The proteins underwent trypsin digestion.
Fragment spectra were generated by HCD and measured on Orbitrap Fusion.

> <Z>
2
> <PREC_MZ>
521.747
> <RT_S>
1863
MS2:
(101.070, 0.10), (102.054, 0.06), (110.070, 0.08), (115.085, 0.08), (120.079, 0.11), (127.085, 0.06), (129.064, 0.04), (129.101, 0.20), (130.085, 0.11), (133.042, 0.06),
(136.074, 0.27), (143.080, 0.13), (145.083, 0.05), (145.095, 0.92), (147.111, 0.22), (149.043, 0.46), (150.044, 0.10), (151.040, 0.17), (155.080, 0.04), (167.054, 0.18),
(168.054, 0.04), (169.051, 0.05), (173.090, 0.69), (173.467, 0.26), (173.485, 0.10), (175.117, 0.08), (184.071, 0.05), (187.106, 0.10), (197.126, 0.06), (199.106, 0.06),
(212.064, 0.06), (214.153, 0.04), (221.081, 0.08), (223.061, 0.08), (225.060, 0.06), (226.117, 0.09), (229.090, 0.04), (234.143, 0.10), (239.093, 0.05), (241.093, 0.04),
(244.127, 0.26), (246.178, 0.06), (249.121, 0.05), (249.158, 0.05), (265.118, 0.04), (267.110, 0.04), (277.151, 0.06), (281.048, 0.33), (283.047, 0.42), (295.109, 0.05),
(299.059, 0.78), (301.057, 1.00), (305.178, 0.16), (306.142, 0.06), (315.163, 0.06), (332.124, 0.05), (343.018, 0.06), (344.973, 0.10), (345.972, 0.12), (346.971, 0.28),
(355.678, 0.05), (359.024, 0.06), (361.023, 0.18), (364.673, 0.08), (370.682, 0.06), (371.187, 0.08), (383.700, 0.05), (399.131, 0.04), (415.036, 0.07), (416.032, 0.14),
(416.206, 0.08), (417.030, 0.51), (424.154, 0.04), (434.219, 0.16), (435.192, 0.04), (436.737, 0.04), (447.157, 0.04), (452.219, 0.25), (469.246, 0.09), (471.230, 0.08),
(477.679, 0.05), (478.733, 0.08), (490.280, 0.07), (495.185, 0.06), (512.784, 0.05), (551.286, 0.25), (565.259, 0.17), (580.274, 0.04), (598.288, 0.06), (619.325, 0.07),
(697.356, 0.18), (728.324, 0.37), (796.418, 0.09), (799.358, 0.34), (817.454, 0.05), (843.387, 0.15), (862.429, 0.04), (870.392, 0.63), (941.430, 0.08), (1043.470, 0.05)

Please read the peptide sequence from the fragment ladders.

Precursor at m/z 521.747 and 2+, hence neutral mass 1041.479 Da.

Series: y; read from: C-terminus; start: water plus a proton (19.018):
y1 147.111: +128.093 = K
y2 234.143: +87.032 = S
y3 305.178: +71.035 = A
y4 434.219: +129.041 = E
y5 565.259: +131.040 = M
y6 728.324: +163.065 = Y
y7 799.358: +71.034 = A
y8 870.392: +71.034 = A
y9 941.430: +71.038 = A
Gap from the last y ion to MH+: 101.06 = T

b ladder as read from the N-terminus, with a proton (1.007) as the base:
b2 173.090: +172.083 = tentatively A + T, order unknown
b3 244.127: +71.037 = A
b4 315.163: +71.036 = A

Match: TAAAYMEASK, calculated mass 1041.480 Da.

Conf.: 99%
Annotation:
  147.111 y1
  234.143 y2
  305.178 y3
  434.219 y4
  565.259 y5
  728.324 y6
  799.358 y7
  870.392 y8
  941.430 y9
  173.090 b2
  244.127 b3
  315.163 b4
  129.101 y1-H2O
  130.085 y1-NH3
  416.206 y4-H2O
  155.080 b2-H2O
  226.117 b3-H2O
  145.095 a2
  306.142 int(AAY)
  332.124 int(MEA)
  495.185 int(AYME)
  102.054 imm E
  136.074 imm Y